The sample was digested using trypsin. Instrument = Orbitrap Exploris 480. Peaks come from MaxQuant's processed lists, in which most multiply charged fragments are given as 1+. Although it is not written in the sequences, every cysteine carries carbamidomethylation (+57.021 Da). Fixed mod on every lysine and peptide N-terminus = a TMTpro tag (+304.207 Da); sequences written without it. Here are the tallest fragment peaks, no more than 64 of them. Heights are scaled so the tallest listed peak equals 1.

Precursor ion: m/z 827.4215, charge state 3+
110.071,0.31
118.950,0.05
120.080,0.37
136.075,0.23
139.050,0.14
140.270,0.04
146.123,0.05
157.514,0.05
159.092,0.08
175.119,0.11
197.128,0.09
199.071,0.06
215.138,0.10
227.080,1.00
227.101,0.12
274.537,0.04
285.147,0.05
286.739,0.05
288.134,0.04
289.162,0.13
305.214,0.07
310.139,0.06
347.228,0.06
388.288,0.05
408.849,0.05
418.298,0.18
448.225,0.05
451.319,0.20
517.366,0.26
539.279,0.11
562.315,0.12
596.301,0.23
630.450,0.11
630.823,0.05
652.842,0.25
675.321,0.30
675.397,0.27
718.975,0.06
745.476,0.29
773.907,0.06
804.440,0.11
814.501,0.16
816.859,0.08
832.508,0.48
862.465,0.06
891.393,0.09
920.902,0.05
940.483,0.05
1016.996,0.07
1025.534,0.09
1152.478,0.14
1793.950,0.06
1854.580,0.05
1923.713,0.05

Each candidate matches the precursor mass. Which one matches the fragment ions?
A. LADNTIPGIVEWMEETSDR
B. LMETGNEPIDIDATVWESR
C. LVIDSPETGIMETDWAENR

Option C. Ion matches (b and y): 2 for A, 2 for B and 9 for C.

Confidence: 0.90
What each peak is: 175.119 [y1], 289.162 [y2], 675.321 [y5], 891.393 [y7], 418.298 [b1], 517.366 [b2], 630.450 [b3], 745.476 [b4], 832.508 [b5], 814.501 [b5-H2O], 159.092 [Imm-W], 305.214 [intact tag]